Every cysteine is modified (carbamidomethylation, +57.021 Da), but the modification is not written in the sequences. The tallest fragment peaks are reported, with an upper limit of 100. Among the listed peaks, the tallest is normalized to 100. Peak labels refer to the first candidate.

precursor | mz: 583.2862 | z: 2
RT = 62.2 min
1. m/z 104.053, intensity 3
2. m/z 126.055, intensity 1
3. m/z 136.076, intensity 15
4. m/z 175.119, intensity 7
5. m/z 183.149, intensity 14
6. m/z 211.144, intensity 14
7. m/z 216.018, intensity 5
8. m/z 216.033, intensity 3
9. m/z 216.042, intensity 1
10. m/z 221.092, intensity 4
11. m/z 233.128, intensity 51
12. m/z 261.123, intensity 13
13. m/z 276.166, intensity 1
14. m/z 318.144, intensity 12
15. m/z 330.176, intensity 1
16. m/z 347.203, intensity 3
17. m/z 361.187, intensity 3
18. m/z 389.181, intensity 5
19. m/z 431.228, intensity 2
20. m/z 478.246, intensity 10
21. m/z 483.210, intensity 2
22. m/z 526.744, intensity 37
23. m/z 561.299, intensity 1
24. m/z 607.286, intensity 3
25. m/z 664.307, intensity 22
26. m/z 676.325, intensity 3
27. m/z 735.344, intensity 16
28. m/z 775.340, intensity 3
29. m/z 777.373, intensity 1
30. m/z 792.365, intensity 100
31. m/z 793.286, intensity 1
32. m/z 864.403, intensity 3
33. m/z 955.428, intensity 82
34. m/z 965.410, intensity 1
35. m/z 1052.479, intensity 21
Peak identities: y1 (175.119), y2 (276.166), y3 (347.203), y4 (478.246), y5 (607.286), y6 (664.307), y7 (735.344), y8 (792.365), y9 (955.428), y10 (1052.479), y10(2+) (526.744), b2 (211.144), b4 (431.228), y3-NH3 (330.176), y8-NH3 (775.340), a2 (183.149), YG internal (221.092), PY-CO internal (233.128), PY internal (261.123), PYG internal (318.144), PYGA internal (389.181), Imm-M (104.053), Imm-Y (136.076)
Proposed peptide: IPYGAGEMATR - 0.99
Modifications: none
Mass error: -1.6 ppm
Bond coverage: 10 of 10
Observed mass: 1164.558 Da
Stretches of unproven order: none

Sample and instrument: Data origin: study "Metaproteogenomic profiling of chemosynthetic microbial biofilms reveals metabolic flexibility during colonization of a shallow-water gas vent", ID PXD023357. Proteins extracted in Laemmli buffer with DTT, sonication, 95 °C, then urea; SDS-PAGE in-gel tryptic digest; label-free nanoLC-MS/MS on C18 with Q Exactive HF, data-dependent top-20 HCD; X!Tandem search against metagenomes. Experimental condition: organism: microbial mat metagenome (Epsilon- and Gammaproteobacteria); material: filamentous microbial biofilm; setting: shallow-water marine gas vent, about 3 m depth; extract: total protein, Laemmli buffer and urea, in-gel trypsin digest; method: label-free nanoLC-MS/MS, C18, Q Exactive HF, data-dependent acquisition. Peptides were produced with trypsin as the protease.